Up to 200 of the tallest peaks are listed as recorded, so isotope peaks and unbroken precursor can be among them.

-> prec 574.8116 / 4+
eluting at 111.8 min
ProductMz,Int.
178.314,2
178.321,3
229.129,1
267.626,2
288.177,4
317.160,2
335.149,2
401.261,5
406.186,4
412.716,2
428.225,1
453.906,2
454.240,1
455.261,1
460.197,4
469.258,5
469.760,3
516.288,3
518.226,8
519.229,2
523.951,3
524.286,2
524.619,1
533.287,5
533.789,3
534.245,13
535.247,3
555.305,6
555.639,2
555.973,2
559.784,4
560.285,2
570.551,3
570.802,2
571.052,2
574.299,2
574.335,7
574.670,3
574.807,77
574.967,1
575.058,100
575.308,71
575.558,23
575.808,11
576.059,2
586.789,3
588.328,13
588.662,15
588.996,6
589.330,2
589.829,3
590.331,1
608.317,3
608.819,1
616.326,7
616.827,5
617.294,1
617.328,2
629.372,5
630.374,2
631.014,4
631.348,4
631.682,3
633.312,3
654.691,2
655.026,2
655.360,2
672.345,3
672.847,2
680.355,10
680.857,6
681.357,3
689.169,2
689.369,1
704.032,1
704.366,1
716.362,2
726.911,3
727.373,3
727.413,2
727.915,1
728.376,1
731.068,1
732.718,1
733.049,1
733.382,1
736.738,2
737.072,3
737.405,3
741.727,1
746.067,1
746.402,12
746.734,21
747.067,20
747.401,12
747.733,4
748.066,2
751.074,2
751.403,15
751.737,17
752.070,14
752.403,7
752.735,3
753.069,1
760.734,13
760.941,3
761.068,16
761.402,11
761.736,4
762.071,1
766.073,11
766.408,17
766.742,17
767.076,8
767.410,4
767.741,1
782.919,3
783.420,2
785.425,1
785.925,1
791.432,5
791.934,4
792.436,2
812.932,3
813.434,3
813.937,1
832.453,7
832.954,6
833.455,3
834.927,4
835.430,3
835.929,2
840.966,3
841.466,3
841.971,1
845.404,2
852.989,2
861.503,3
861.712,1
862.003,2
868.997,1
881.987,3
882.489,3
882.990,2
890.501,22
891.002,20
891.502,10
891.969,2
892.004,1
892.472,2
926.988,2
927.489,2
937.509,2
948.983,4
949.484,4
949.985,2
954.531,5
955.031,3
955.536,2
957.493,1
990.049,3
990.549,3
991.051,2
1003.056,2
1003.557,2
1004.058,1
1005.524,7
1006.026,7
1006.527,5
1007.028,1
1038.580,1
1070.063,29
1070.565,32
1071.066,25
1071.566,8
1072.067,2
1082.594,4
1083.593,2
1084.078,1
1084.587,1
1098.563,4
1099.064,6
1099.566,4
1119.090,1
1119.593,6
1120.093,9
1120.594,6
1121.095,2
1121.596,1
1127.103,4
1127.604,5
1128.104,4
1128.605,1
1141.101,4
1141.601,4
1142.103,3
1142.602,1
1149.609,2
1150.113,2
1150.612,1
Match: NRLDIDPLQLEKEVVQAC(+57.02)R
Estimated probability: 45%
Runners-up: NRIDIDPLQLEKEVVQAC(+57.02)R (confidence 45%)
The sequence fits with Ile and with Leu.
Neutral mass: 2295.217 Da
Explained peaks, assuming the first: 267.626 y4^2, 288.177 c2, 317.160 y5^2, 335.149 y2, 401.261 c3, 406.186 y3, 412.716 b7^2, 453.906 y11^3, 454.240 y11^3 13C, 469.258 b8^2, 469.760 b8^2 13C, 516.288 c4, 518.226 z4, 519.229 z4 13C, 523.951 y13^3, 524.286 y13^3 13C, 524.619 y13^3 13C2, 533.287 b9^2, 533.789 b9^2 13C, 534.245 y4, 535.247 y4 13C, 555.305 b14^3, 555.639 b14^3 13C, 555.973 b14^3 13C2, 559.784 y9^2, 560.285 y9^2 13C, 570.551 precursor-NH3^4, 570.802 precursor-NH3^4 13C, 571.052 precursor-NH3^4 13C2, 574.807 precursor^4, 575.058 precursor^4 13C, 575.308 precursor^4 13C2, 575.558 precursor^4 13C3, 588.328 b15^3, 588.662 b15^3 13C, 588.996 b15^3 13C2, 589.330 b15^3 13C3, 589.829 b10^2, 590.331 b10^2 13C, 608.317 z10^2, 608.819 z10^2 13C, 616.326 y10^2, 616.827 y10^2 13C, 617.294 z5, 617.328 y10^2 13C2, 629.372 c5, 630.374 c5 13C, 631.014 b16^3, 631.348 b16^3 13C, 631.682 b16^3 13C2, 633.312 y5, 654.691 b17^3, 655.026 b17^3 13C, 655.360 b17^3 13C2, 672.345 z11^2, 672.847 z11^2 13C, 680.355 y11^2, 680.857 y11^2 13C, 681.357 y11^2 13C2, 716.362 z6, 726.911 c12^2, 727.373 b6, 727.413 c12^2 13C, 727.915 c12^2 13C2, 728.376 b6 13C, 766.073 precursor^3, 766.408 precursor^3 13C, 766.742 precursor^3 13C2, 767.076 precursor^3 13C3, 782.919 b13^2, 783.420 b13^2 13C, 785.425 y13^2, 785.925 y13^2 13C, 791.432 c13^2, 791.934 c13^2 13C, 792.436 c13^2 13C2, 832.453 b14^2, 832.954 b14^2 13C, 833.455 b14^2 13C2, 834.927 z14^2, 835.430 z14^2 13C, 835.929 z14^2 13C2, 840.966 c14^2, 841.466 c14^2 13C, 841.971 c14^2 13C2, 845.404 z7, 881.987 b15^2, 882.489 b15^2 13C, 882.990 b15^2 13C2, 890.501 c15^2, 891.002 c15^2 13C, 891.502 c15^2 13C2, 892.004 c15^2 13C3, 937.509 b8, 948.983 z16^2, 949.484 z16^2 13C, 949.985 z16^2 13C2, 954.531 c8, 955.536 c8 13C, 990.049 c17^2, 990.549 c17^2 13C, 991.051 c17^2 13C2, 1005.524 z17^2, 1006.026 z17^2 13C, 1006.527 z17^2 13C2, 1007.028 z17^2 13C3, 1070.063 c18^2, 1070.565 c18^2 13C, 1071.066 c18^2 13C2, 1071.566 c18^2 13C3, 1082.594 c9, 1083.593 c9 13C

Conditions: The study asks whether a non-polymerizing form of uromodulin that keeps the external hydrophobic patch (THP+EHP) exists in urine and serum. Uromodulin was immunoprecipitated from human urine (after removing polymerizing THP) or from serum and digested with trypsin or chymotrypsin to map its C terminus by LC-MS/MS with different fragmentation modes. Sample details: organism: Homo sapiens; method: Orbitrap Fusion Lumos, trypsin digest, EThcD. The proteins were cleaved with trypsin. Fragmentation mode: EThcD.